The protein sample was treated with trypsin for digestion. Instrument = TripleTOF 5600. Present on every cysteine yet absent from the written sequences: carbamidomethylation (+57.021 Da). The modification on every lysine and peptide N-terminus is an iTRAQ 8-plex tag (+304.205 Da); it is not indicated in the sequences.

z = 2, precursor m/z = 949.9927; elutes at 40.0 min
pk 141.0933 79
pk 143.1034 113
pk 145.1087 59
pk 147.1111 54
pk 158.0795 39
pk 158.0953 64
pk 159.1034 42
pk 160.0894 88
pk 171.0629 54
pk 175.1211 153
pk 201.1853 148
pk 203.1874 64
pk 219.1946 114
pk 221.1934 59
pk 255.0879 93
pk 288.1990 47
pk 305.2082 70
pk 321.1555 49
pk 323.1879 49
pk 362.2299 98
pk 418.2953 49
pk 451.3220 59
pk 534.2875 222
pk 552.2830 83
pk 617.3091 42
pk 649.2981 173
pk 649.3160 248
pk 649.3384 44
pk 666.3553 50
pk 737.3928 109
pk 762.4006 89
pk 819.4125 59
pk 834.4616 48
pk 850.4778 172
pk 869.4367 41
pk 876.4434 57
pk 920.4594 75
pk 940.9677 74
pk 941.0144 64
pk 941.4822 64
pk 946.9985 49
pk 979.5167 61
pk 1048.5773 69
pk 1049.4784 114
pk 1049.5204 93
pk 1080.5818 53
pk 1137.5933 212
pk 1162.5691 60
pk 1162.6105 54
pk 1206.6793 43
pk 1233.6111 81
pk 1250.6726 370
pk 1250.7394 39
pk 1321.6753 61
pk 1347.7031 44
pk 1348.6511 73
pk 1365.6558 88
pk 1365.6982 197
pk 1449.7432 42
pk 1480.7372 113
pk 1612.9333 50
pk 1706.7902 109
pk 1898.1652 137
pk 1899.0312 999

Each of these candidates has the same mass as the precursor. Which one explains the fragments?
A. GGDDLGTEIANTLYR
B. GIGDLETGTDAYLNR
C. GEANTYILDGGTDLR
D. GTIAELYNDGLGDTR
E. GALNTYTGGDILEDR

Chosen: A (GGDDLGTEIANTLYR). How many b and y ions match? 19 for A, 2 for B, 3 for C, 2 for D and 2 for E.

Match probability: 99%
Assigned peaks:
y1-NH3 158.0953
y1 175.1211
y2-NH3 321.1555
b1 362.2299
b3 534.2875
b4 649.3160
y5-NH3 649.3384
y5 666.3553
y6 737.3928
b5 762.4006
b6 819.4125
y7 850.4778
b7 920.4594
precursor-H2O²⁺ 940.9677
precursor-NH3²⁺ 941.4822
y8 979.5167
b8 1049.5204
y9 1080.5818
y10 1137.5933
b9 1162.5691
b10 1233.6111
y11 1250.6726
y12-H2O 1347.7031
y12-NH3 1348.6511
y12 1365.6982
y13 1480.7372